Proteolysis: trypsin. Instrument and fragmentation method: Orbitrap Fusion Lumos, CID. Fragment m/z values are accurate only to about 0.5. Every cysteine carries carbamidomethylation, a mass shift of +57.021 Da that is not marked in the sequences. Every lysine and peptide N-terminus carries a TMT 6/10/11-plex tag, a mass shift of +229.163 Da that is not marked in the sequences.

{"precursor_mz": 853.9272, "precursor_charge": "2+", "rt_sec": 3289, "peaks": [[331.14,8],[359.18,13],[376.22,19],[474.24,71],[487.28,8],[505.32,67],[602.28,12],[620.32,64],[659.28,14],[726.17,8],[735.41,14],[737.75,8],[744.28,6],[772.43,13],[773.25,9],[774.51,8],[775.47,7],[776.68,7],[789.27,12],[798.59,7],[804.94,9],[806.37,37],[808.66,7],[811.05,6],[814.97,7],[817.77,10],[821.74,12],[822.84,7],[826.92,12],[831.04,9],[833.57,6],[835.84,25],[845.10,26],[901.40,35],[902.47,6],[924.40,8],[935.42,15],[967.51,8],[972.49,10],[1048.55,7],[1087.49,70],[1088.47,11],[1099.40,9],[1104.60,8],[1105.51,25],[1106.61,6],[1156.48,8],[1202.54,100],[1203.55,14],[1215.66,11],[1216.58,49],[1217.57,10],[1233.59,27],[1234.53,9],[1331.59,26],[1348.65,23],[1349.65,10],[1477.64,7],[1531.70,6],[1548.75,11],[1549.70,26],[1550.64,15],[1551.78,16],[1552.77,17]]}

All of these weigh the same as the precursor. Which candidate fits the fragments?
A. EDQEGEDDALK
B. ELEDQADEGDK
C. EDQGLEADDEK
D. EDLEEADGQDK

The answer is EDQGLEADDEK, option C. Ion types: b and y; matched: 8 for A, 6 for B, 20 for C and 9 for D.

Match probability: 0.99
Fragment annotation:
- a1, 331.14
- b1, 359.18
- y1, 376.22
- b2, 474.24
- y2-H2O, 487.28
- y2, 505.32
- b3, 602.28
- y3, 620.32
- b4, 659.28
- y4, 735.41
- b5, 772.43
- y5-NH3, 789.27
- y5, 806.37
- p-H2O^2+, 845.10
- b6, 901.40
- b6 13C, 902.47
- y6, 935.42
- b7, 972.49
- y7, 1048.55
- b8, 1087.49
- y8, 1105.51
- y8 13C, 1106.61
- b9, 1202.54
- b9 13C, 1203.55
- y9-H2O, 1215.66
- y9-NH3, 1216.58
- y9-NH3 13C, 1217.57
- y9, 1233.59
- y9 13C, 1234.53
- b10, 1331.59
- y10, 1348.65
- y10 13C, 1349.65